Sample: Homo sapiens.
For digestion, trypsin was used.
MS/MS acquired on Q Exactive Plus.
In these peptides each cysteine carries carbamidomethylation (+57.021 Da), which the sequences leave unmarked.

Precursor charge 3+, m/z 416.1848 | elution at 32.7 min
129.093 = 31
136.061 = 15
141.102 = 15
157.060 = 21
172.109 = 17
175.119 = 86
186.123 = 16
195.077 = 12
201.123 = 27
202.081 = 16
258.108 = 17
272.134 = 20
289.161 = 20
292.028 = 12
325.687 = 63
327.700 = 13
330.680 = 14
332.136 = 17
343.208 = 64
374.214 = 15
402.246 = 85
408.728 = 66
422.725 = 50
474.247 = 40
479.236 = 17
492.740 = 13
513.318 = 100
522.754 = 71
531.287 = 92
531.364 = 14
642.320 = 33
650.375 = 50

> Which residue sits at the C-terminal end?
Arginine, i.e. R.

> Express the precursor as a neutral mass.
Taking the proton mass 1.00728 off the m/z and then multiplying by 3 gives 1245.533 Da.

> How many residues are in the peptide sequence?
The peptide has 11 residues.

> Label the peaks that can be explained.
y1 = 175.119, y3 = 343.208, y3^2 = 172.109, y5 = 513.318, y6 = 650.375, y6^2 = 325.687, y7^2 = 374.214, b2 = 202.081, y8-98^2 = 408.728, y9-98^2 = 474.247

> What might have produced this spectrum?
SNMS[+79.9663]PHGLPAR (very strong, 99%)

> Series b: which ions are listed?
b2.